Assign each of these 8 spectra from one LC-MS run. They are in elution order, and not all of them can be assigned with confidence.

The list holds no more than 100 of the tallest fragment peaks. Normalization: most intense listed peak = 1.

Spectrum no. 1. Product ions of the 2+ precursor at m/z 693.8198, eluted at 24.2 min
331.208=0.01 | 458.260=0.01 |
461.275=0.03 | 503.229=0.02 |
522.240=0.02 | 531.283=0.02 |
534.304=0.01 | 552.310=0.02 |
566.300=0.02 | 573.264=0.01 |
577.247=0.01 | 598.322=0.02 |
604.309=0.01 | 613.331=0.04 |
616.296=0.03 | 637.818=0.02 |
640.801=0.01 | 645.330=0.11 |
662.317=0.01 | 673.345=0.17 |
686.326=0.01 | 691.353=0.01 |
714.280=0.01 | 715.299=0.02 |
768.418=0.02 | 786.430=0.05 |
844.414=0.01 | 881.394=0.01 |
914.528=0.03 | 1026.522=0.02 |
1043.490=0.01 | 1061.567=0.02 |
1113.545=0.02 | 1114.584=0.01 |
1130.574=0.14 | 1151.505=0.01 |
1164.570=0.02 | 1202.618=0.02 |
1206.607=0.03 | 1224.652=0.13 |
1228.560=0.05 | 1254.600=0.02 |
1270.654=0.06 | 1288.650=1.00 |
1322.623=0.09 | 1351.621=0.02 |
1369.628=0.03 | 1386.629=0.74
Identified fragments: 461.275 -> y4+, 673.345 -> y6+, 786.430 -> y7+, 914.528 -> y8+, 1061.567 -> y9+, 531.283 -> y9++, 1228.560 -> y10+, 714.280 -> b6+, 768.418 -> y7-H2O+, 1130.574 -> y10-H3PO4+, 503.229 -> b5-H3PO4+, 1043.490 -> b10-H3PO4+, 522.240 -> b10-H3PO4++, 1386.629 -> precursor+
Rank 1: SAS[Phospho]M[Oxidation]KLPDNTVK (moderate, 80%); or S[Phospho]ASM[Oxidation]KLPDNTVK (very weak, 15%)
Same sequence; the site is what is uncertain.
Observed mass: 1385.625 Da

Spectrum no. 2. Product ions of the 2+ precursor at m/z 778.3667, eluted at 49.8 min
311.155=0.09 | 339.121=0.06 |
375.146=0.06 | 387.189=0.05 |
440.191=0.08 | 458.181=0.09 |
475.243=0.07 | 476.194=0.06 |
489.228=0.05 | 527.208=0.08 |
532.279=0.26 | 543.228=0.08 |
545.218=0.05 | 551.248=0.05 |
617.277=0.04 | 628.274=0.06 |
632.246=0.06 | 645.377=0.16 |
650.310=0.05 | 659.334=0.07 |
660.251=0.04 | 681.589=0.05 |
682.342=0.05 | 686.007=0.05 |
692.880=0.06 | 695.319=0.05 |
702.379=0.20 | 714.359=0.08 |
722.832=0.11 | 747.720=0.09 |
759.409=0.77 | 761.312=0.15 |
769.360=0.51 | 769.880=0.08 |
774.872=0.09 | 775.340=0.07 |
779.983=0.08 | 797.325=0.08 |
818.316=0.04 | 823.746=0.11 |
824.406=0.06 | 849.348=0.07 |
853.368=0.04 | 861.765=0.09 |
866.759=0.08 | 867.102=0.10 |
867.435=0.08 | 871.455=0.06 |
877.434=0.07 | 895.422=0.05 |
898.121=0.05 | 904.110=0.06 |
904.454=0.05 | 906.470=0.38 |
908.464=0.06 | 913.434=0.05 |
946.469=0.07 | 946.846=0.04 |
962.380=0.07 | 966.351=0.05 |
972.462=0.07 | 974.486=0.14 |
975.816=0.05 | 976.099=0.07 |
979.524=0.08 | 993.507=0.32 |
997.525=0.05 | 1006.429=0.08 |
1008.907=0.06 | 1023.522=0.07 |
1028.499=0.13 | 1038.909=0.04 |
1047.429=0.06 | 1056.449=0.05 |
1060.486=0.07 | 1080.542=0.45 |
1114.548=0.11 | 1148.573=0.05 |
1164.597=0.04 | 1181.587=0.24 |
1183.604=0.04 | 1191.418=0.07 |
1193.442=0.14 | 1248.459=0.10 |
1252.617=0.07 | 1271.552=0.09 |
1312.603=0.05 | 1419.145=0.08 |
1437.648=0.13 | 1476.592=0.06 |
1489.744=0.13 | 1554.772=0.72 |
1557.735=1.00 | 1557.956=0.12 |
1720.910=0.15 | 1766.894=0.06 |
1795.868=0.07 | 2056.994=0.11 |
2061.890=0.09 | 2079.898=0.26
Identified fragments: 532.279 -> y6+, 645.377 -> y7+, 702.379 -> y8+, 759.409 -> y9+, 906.470 -> y10+, 993.507 -> y11+, 1080.542 -> y12+, 1181.587 -> y13+, 1252.617 -> y14+, 375.146 -> b4+, 476.194 -> b5+, 797.325 -> b8+, 458.181 -> b5-H2O+, 545.218 -> b6-H2O+, 632.246 -> b7-H2O+, 1006.429 -> b11-H2O+, 769.360 -> precursor-H2O++
Rank 1: Q[Deamidated]SSATSSFGGLGGGSVR (very strong, 98%)
Intensity explained: 33%; Observed mass: 1554.719 Da

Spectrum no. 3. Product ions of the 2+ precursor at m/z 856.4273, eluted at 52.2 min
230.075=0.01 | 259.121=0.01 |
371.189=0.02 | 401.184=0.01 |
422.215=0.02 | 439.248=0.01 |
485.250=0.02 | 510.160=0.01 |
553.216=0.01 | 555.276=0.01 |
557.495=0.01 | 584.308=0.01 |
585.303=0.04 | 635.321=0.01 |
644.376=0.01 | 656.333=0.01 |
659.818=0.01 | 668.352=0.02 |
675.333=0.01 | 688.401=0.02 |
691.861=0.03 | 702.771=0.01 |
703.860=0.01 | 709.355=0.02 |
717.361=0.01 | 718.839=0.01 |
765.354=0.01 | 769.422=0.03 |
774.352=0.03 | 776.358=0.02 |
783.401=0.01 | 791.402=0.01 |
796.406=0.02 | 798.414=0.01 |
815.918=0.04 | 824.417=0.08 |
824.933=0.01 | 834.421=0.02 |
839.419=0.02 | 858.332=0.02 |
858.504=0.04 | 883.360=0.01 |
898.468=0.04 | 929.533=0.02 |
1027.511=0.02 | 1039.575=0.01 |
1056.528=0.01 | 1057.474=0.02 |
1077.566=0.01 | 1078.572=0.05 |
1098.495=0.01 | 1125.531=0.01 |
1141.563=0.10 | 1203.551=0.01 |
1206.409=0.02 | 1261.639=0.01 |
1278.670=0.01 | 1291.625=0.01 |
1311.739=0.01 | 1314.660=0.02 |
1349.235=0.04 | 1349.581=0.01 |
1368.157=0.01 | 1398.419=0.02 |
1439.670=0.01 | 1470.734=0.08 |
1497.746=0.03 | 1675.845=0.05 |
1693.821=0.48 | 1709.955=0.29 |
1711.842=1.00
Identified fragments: 585.303 -> y4+, 656.333 -> y5+, 769.422 -> y6+, 898.468 -> y7+, 1027.511 -> y8+, 1141.563 -> y9+, 1470.734 -> y12+, 371.189 -> b3+, 1056.528 -> b9+, 783.401 -> y13-H2O++, 1711.842 -> precursor+
Rank 1: QIESLNEELAYM[Oxidation]KK (strong, 90%)
Intensity explained: 43%; Observed mass: 1710.840 Da

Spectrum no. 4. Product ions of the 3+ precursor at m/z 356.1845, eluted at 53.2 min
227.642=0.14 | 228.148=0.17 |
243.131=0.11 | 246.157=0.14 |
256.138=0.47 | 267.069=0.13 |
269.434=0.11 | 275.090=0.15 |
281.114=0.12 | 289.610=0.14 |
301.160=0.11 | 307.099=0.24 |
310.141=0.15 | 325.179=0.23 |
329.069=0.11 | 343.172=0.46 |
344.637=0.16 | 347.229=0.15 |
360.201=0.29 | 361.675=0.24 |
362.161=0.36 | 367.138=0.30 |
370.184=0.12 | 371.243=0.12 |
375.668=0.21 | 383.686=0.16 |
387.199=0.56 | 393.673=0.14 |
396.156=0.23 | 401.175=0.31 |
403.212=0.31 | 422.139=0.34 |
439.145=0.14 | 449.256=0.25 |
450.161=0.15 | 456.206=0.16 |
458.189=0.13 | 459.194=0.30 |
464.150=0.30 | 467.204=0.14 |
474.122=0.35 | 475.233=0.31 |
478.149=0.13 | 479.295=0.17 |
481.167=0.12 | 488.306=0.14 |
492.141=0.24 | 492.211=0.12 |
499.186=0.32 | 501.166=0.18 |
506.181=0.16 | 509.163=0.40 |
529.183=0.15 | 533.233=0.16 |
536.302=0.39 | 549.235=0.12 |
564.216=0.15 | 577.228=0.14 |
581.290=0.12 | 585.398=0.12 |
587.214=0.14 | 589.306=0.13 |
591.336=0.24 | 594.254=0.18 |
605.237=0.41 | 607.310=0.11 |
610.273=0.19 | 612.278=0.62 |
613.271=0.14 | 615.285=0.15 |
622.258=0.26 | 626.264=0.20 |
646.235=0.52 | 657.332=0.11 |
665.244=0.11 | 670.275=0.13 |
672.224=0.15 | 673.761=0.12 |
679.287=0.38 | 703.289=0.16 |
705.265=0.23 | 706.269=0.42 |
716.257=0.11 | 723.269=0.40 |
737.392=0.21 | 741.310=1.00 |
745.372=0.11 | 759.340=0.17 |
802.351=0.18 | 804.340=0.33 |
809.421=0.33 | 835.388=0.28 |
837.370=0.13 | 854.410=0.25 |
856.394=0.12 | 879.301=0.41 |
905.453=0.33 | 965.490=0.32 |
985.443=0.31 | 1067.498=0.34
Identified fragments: 246.157 -> y2+, 360.201 -> y3+, 499.186 -> y4+, 612.278 -> y5+, 741.310 -> y6+, 854.410 -> y7+, 228.148 -> y2-H2O+, 343.172 -> y3-NH3+, 481.167 -> y4-H2O+, 594.254 -> y5-H2O+, 837.370 -> y7-NH3+, 475.233 -> y8-H2O++
Rank 1: VILEIDNAR + an aluminium ion in place of three protons (+23.958 Da) (site open) (strong, 90%)
Observed mass: 1065.532 Da

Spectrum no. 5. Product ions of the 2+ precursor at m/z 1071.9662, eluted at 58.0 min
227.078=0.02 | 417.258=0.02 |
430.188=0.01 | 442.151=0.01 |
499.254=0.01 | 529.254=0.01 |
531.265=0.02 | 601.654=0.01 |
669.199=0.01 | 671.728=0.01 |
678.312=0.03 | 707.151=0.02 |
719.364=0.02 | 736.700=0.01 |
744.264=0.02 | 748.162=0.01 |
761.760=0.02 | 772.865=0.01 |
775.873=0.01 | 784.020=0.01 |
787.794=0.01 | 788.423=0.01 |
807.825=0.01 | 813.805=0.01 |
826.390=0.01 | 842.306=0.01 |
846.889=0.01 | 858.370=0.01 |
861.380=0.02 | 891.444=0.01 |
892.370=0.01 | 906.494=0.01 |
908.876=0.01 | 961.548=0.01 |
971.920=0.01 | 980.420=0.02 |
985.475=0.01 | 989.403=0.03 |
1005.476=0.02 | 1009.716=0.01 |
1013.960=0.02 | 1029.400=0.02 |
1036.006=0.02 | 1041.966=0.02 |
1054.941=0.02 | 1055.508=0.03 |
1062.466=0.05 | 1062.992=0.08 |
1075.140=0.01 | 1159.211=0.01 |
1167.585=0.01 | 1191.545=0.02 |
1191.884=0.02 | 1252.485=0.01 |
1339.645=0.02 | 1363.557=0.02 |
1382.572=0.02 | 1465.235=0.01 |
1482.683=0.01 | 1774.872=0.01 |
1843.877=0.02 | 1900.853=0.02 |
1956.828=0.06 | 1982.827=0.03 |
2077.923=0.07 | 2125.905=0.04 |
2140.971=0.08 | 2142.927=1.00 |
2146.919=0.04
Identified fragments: 678.312 -> y6+, 891.444 -> y8+, 1005.476 -> y9+, 807.825 -> y13++, 1956.828 -> y16+, 430.188 -> b4+, 529.254 -> b5+, 1252.485 -> b10+, 989.403 -> b8-H2O+
Rank 1: SVNEVM[Dioxidation]EWMNNVM[Oxidation]NAQAK (very weak, 30%); or SVNEVMEW[Dioxidation]MNNVM[Oxidation]NAQAK (very weak, 5%); or another sequence or form (moderate, 65%)
Same sequence; the site is what is uncertain.
Observed mass: 2141.918 Da

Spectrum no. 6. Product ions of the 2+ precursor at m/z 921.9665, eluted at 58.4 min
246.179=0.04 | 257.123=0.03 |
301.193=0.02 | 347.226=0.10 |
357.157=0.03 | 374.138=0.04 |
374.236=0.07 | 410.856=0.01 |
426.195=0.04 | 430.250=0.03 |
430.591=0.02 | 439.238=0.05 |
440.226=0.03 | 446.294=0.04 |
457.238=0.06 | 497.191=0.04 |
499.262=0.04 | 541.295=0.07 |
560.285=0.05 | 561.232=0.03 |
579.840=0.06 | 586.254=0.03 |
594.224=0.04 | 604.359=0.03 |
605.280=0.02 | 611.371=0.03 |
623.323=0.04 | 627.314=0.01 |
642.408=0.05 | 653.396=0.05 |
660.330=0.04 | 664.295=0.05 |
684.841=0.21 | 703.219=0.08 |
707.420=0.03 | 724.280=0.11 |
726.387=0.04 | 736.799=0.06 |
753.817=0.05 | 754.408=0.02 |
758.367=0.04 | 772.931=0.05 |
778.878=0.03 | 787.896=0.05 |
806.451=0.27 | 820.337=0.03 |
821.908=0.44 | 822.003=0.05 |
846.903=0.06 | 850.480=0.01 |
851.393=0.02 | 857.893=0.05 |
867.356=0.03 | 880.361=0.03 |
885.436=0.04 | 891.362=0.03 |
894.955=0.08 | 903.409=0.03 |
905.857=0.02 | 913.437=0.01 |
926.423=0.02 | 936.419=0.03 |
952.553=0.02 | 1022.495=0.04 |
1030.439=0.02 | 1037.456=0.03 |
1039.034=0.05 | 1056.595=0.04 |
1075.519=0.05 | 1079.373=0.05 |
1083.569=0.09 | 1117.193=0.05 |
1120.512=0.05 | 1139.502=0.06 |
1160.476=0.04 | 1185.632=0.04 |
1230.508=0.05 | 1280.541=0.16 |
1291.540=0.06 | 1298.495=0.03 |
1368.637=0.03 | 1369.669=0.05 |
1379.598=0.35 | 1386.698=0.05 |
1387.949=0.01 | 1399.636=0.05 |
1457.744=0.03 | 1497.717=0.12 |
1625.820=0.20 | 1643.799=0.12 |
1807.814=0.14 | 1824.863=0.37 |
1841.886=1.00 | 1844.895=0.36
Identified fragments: 246.179 -> y2+, 347.226 -> y3+, 446.294 -> y4+, 604.359 -> y6+, 806.451 -> y8+, 1083.569 -> y10+, 1386.698 -> y12+, 1457.744 -> y13+, 821.908 -> y16++, 457.238 -> b6+, 1037.456 -> b10+, 1369.669 -> y12-NH3+, 684.841 -> y12-H2O++, 1497.717 -> y14-NH3+, 439.238 -> b6-H2O+, 1120.512 -> b11-H2O+, 1379.598 -> b14-H2O+, 913.437 -> precursor-NH3++, 257.123 -> internal AGGA
Rank 1: TVAGGAW[Oxidation]TYNTTSAVTVK (weak, 50%); or another sequence or form (weak, 50%)
Observed mass: 1841.918 Da

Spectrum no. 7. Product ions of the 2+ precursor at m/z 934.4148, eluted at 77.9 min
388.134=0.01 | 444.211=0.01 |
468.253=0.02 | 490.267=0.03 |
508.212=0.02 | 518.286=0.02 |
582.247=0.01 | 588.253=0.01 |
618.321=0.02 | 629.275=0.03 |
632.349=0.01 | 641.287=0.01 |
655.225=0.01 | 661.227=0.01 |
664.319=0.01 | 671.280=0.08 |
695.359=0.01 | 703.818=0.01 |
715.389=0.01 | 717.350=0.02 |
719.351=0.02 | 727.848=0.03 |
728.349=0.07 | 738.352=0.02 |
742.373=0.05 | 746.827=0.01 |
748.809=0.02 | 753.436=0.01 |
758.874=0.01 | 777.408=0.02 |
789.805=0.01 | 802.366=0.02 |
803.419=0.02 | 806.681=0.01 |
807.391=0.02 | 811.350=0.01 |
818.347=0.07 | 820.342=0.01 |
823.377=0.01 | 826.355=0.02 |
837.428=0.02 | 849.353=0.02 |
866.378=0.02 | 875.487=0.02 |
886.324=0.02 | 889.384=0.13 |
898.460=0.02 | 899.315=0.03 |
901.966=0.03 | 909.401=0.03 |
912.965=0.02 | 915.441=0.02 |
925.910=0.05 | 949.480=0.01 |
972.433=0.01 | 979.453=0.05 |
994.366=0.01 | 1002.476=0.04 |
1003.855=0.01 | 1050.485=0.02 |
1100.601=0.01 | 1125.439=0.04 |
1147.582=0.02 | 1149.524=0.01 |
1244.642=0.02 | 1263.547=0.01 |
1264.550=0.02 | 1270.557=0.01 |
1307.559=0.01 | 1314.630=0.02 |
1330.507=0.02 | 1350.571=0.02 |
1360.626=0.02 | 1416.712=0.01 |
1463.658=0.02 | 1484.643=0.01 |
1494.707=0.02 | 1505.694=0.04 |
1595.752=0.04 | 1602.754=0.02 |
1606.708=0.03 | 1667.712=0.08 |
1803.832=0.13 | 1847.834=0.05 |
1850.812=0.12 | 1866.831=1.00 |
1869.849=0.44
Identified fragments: 508.212 -> y4+, 671.280 -> y5+, 818.347 -> y6+, 889.384 -> y7+, 1002.476 -> y8+, 1667.712 -> y14+, 866.378 -> b8+, 979.453 -> b9+, 1050.485 -> b10+, 1360.626 -> b12+, 849.353 -> b8-NH3+, 925.910 -> precursor-NH3++
Rank 1: TVGMLSNM[Dioxidation]IAFYDM[Oxidation]AR (very weak, 25%); or TVGM[Dioxidation]LSNMIAFYDM[Oxidation]AR (very weak, 10%); or another sequence or form (moderate, 65%)
Same sequence; the site is what is uncertain.
Observed mass: 1866.815 Da

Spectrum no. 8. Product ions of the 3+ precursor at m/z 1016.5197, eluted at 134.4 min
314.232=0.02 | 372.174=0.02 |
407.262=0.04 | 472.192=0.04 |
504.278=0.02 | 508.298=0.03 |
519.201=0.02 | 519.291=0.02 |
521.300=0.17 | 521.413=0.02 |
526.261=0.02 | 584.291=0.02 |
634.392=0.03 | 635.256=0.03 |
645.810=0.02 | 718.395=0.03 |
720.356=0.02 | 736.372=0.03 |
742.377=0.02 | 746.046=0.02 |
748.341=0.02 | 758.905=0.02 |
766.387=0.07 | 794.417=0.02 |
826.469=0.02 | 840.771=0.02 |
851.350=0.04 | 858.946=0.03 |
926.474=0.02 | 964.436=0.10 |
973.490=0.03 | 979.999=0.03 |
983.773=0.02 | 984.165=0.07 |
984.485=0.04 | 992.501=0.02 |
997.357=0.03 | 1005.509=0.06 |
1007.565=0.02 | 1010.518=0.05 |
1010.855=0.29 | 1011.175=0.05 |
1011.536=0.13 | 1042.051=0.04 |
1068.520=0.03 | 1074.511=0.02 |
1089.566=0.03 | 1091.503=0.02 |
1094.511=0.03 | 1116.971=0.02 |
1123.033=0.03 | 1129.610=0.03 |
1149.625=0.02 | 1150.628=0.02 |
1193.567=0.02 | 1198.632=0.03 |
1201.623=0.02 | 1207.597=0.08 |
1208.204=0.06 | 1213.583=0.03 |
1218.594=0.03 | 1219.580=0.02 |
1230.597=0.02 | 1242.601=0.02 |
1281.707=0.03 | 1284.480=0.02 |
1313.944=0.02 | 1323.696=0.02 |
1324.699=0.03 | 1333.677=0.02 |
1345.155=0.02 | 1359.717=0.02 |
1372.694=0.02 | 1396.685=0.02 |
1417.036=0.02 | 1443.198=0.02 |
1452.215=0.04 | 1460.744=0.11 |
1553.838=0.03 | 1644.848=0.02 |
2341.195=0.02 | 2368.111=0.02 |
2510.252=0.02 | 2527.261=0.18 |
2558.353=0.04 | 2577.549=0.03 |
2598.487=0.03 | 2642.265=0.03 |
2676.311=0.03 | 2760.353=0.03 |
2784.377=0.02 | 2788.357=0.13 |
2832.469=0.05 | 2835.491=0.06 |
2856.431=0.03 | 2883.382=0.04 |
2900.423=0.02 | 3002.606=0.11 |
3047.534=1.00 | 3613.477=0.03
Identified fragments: 407.262 -> y3+, 521.300 -> y4+, 634.392 -> y5+, 992.501 -> y8+, 758.905 -> y13++, 794.417 -> y14++, 858.946 -> y15++, 979.999 -> y17++, 1150.628 -> y20++, 1359.717 -> y24++, 635.256 -> b6+, 748.341 -> b7+, 1089.566 -> b10+, 1218.594 -> b11+, 1460.744 -> b13+, 766.387 -> b14++, 1207.597 -> b22++, 2527.261 -> b23+, 2788.357 -> b25+, 504.278 -> y4-NH3+, 1198.632 -> y21-NH3++, 2558.353 -> y22-H2O+, 2510.252 -> b23-NH3+, 720.356 -> a7+, 2760.353 -> a25+, 1010.518 -> precursor-H2O+++, 1010.855 -> precursor-NH3+++, 3047.534 -> precursor+, 372.174 -> internal ELE, 519.291 -> internal YLNK
Rank 1: DVDAAYLNKVELEAKVD[Dehydrated]SLNDEINFLK (weak, 45%); or DVDAAYLNKVELEAKVDS[Dehydrated]LNDEINFLK (very weak, 35%); or another sequence or form (very weak, 20%)
Same sequence; the site is what is uncertain.
Observed mass: 3046.537 Da

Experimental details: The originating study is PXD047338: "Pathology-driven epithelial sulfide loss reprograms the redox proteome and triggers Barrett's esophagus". Sample: Homo sapiens. Experimental condition: material: esophageal biopsy. The sample was digested using trypsin. Instrument used: timsTOF Pro 2.